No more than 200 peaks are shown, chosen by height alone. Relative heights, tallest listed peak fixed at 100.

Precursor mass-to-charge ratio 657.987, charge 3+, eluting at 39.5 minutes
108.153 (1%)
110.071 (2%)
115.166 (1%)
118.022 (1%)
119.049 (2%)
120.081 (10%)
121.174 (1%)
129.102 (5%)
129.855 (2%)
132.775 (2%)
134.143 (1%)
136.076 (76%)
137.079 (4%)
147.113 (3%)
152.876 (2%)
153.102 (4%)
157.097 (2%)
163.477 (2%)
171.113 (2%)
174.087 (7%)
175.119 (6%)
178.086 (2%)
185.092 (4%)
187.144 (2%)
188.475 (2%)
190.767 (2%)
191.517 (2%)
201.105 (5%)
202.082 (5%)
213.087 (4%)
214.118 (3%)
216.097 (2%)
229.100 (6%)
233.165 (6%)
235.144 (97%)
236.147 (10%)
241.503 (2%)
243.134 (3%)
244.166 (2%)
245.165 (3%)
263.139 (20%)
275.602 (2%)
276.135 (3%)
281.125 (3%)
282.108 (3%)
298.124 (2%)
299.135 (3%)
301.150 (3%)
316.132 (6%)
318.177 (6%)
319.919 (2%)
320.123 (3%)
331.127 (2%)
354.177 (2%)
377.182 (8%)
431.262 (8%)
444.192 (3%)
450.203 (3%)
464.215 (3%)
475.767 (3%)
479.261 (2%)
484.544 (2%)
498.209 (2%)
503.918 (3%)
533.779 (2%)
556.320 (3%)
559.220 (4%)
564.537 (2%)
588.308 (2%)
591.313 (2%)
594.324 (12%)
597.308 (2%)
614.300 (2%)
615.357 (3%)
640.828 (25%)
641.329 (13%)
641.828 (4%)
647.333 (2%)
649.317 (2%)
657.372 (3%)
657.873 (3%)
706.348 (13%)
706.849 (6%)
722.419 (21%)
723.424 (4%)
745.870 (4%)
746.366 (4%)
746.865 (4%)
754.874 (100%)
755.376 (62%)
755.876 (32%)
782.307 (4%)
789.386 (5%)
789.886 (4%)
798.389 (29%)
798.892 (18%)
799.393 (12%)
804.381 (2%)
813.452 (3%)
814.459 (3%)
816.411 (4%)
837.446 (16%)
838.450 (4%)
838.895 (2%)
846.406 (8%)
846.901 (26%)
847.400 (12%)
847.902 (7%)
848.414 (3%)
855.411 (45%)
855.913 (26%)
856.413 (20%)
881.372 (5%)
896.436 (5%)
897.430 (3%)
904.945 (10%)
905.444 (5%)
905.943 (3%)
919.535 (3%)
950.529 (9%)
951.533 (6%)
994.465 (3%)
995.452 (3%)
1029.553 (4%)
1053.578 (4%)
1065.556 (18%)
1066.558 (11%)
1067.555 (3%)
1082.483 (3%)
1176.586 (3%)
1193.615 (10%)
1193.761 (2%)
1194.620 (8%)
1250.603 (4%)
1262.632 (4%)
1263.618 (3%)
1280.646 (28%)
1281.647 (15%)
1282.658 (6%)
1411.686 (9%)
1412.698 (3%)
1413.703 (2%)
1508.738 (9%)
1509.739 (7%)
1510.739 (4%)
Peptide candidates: {"YVNSPMSQDIDKYIE(+14.02)R": 0.90}
PTMs: methylation on E15
Elemental formula: C86H134N22O29S
Backbone bonds with an ion: 15 of 15
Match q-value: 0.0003
Neutral mass: 1970.939 Da
Marked peaks: y12++ (754.874); a2 (235.144); Imm-Y (136.076); y12++ M+1 (755.376); y14++ (855.411); y12++ M+2 (755.876); y13++ (798.389); y10 (1280.646); y14++ M+1 (855.913); y14-NH3++ (846.901); y10++ (640.828); y5 (722.419); y14++ M+2 (856.413); b2 (263.139); y13++ M+1 (798.892); y8 (1065.556); y6 (837.446); y10 M+1 (1281.647); y11++ (706.348); y10++ M+1 (641.329); y14-NH3++ M+1 (847.400); y4 (594.324); y13++ M+2 (799.393); y8 M+1 (1066.558); y9 (1193.615); y15++ (904.945); a2 M+1 (236.147); y12 (1508.738); y11 (1411.686); y7 (950.529); b3 (377.182); y3 (431.262); y14-H2O++ (846.406); y9 M+1 (1194.620); int(NS-CO) (174.087); y12 M+1 (1509.739); y14-NH3++ M+2 (847.902); y10 M+2 (1282.658); y2 (318.177); int(SPM) (316.132); y1 (175.119); y7 M+1 (951.533); int(PM) (229.100); y11++ M+1 (706.849); y15++ M+1 (905.444); int(NS) (202.082); y15-NH3++ (896.436); int(PM-CO) (201.105); y13-H2O++ (789.386); Imm-Y M+1 (137.079); int(SP) (185.092); y12-NH3++ (746.366); y12-H2O++ (745.870); y5 M+1 (723.424); y12-NH3++ M+1 (746.865); y10++ M+2 (641.828); y6 M+1 (838.450); y10-H2O (1262.632); y13-H2O++ M+1 (789.886); y12 M+2 (1510.739); int(PMSQD) (559.220); y11 M+1 (1412.698); y2-NH3 (301.150); y9-NH3 (1176.586); y10-NH3 (1263.618); int(NSP) (299.135); int(PMSQ) (444.192); y15++ M+2 (905.943); y8 M+2 (1067.555); y7++ (475.767); int(NSP-H2O) (281.125); b4 (464.215); int(VN) (214.118); y9++ (597.308); y11 M+2 (1413.703); y9-H2O++ (588.308); int(SPM-H2O) (298.124); int(SQD) (331.127); int(SQ) (216.097); int(SP-CO) (157.097)

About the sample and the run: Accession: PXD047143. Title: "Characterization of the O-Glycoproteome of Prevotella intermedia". Organism of origin: Prevotella intermedia ATCC 25611 = DSM 20706. The sample: strain: ATCC 25611. Digestion protease: trypsin. The instrument used was Orbitrap Fusion Lumos.